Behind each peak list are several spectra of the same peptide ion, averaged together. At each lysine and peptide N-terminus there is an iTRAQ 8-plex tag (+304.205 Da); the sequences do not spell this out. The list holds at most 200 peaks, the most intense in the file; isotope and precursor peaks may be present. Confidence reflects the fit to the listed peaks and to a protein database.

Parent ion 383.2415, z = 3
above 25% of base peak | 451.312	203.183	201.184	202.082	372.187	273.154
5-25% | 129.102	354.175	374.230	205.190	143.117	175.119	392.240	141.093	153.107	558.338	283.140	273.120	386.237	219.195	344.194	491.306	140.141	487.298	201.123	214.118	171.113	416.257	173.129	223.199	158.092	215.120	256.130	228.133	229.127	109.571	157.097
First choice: SVVAAGLAR [99%]
Theoretical neutral mass: 1146.7028 Da; Share of listed intensity explained: 15%; Protein's organism: Arabidopsis thaliana
Peak identities: 175.119 y1 | 416.257 y4 | 487.298 y5 | 558.338 y6 | 392.240 b1 | 491.306 b2 | 158.092 y1-NH3 | 229.127 y2-NH3

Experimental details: Material from Arabidopsis thaliana was analysed. Tandem mass spectra were obtained by HCD.